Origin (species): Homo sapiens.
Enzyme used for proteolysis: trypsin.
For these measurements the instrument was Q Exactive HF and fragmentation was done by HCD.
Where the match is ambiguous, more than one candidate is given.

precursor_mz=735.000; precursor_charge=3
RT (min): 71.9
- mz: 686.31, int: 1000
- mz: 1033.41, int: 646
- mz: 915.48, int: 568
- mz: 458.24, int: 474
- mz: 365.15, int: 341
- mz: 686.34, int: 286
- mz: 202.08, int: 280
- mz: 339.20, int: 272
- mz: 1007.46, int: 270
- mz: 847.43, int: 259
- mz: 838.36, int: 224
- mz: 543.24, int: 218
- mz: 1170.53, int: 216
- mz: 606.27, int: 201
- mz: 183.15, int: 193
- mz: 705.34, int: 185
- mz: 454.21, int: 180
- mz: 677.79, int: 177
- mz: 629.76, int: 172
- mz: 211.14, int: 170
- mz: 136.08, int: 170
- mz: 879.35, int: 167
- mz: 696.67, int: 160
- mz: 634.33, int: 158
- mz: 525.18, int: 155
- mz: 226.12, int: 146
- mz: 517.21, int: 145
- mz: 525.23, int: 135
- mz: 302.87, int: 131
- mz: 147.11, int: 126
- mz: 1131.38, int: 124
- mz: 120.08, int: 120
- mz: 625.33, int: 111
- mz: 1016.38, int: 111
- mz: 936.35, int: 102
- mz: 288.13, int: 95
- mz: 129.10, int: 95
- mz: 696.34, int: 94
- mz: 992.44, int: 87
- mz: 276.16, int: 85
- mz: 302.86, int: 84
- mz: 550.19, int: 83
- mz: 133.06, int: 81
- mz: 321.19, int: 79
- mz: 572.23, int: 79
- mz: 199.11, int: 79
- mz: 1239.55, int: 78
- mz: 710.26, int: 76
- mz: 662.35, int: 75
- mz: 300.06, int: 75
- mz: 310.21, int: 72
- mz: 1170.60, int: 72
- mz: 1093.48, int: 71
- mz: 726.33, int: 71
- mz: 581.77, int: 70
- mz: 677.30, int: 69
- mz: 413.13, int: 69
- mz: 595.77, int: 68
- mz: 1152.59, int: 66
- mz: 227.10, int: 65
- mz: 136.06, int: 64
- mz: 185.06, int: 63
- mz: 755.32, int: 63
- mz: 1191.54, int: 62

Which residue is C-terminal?
K, lysine.

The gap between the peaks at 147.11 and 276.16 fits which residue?
A gap of 129.05 fits glutamate (E), residue mass 129.04.

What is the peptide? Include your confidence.
TPESQPDT[Phospho]PPGTPLVSQDEK (probable)

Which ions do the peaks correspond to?
915.48 = y8, 458.24 = y8++, 838.36 = b8-H3PO4, 543.24 = b5, 606.27 = y5, 705.34 = y6, 634.33 = y12++, 525.23 = b5-H2O, 147.11 = y1, 625.33 = y12-H2O++, 129.10 = y1-H2O, 276.16 = y2, 199.11 = b2, 310.21 = int(PLV), 1170.60 = y11, 1152.59 = y11-H2O, 755.32 = b7

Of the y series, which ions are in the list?
y1, y2, y5, y6, y8, y11 and y12.

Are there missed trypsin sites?
Count: 0.